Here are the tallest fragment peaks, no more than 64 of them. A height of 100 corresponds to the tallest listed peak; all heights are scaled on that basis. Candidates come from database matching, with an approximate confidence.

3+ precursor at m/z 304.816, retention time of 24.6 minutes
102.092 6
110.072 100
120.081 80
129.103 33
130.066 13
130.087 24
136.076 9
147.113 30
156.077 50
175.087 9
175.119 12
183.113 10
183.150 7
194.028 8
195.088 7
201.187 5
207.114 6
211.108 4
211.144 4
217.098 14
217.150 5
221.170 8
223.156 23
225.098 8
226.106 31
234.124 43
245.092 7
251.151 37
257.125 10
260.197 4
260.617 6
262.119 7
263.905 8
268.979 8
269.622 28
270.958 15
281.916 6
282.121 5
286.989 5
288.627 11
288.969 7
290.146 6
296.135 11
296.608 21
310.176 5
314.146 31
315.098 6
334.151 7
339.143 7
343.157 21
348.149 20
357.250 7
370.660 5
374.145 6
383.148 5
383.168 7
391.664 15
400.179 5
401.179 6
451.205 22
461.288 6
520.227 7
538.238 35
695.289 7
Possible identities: {"LNFSHGTH": "99%"}
Formula: C40H57N13O12 | Matched intensity: 55% | Species: Homo sapiens | Residues whose order the peaks leave open: none
Matched peaks:
immonium H: 110.072
immonium F: 120.081
y1: 156.077
int HG: 195.088
b2-17: 211.108
int SH: 225.098
y4^2: 226.106
int NF-28: 234.124
y2: 257.125
y5-18^2: 260.617
int NF: 262.119
y5^2: 269.622
int SHG: 282.121
y3-18: 296.135
y3: 314.146
y6-18^2: 334.151
y6^2: 343.157
int SHGT: 383.168
y7-17^2: 391.664
y7^2: 400.179
y4: 451.205
y5-18: 520.227
y5: 538.238

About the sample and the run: Taxon: Homo sapiens. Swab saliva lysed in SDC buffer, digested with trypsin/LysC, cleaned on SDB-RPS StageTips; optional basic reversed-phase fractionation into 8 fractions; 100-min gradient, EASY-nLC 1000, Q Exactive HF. Fragmentation used: HCD.